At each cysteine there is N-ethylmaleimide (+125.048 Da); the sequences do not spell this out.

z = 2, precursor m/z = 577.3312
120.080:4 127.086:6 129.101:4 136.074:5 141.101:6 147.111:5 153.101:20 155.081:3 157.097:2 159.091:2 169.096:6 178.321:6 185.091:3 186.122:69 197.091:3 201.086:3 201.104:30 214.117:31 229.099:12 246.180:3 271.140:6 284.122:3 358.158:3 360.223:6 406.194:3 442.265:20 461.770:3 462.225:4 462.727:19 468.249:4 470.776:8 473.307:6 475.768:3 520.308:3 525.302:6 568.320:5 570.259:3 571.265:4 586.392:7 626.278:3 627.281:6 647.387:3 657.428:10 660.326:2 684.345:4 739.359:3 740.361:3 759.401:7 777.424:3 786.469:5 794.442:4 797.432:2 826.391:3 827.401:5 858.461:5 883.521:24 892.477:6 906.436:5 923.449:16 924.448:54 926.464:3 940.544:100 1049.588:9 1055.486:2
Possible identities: {"NVGPEALLNVK": "99%"}
Modifications: none
Theoretical neutral mass: 1152.6503 Da
Mass error: -2.1 ppm
Bonds covered: 10 of 10
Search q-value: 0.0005
Measured neutral mass: 1152.648 Da
What each peak is:
120.080 4 ?
127.086 6 internal GP-28
129.101 4 y1-18
136.074 5 ?
141.101 6 ?
147.111 5 y1
153.101 20 ?
155.081 3 internal GP
157.097 2 internal VG
159.091 2 ?
169.096 6 ?
178.321 6 ?
185.091 3 ?
186.122 69 a2
197.091 3 b2-17
201.086 3 internal EA
201.104 30 ?
214.117 31 b2
229.099 12 ?
246.180 3 y2
271.140 6 b3
284.122 3 internal GPE
358.158 3 ?
360.223 6 y3
406.194 3 ?
442.265 20 y8^2
461.770 3 y9-18^2
462.225 4 ?
462.727 19 ?
468.249 4 ?
470.776 8 y9^2
473.307 6 y4
475.768 3 ?
520.308 3 y10^2
525.302 6 ?
568.320 5 precursor-18^2
570.259 3 ?
571.265 4 ?
586.392 7 y5
626.278 3 ?
627.281 6 ?
647.387 3 ?
657.428 10 y6
660.326 2 ?
684.345 4 ?
739.359 3 ?
740.361 3 ?
759.401 7 ?
777.424 3 ?
786.469 5 y7
794.442 4 b8
797.432 2 ?
826.391 3 ?
827.401 5 ?
858.461 5 ?
883.521 24 y8
892.477 6 ?
906.436 5 ?
923.449 16 ?
924.448 54 ?
926.464 3 ?
940.544 100 y9
1049.588 9 ?
1055.486 2 ?

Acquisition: Species in the dataset: Yarrowia lipolytica and Rhodotorula toruloides. Conditions of this sample: strain: IFO0880; material: cells; method: label-free data-dependent acquisition, Orbitrap Fusion Lumos. The sample was digested using trypsin. The experiment used HCD for fragmentation.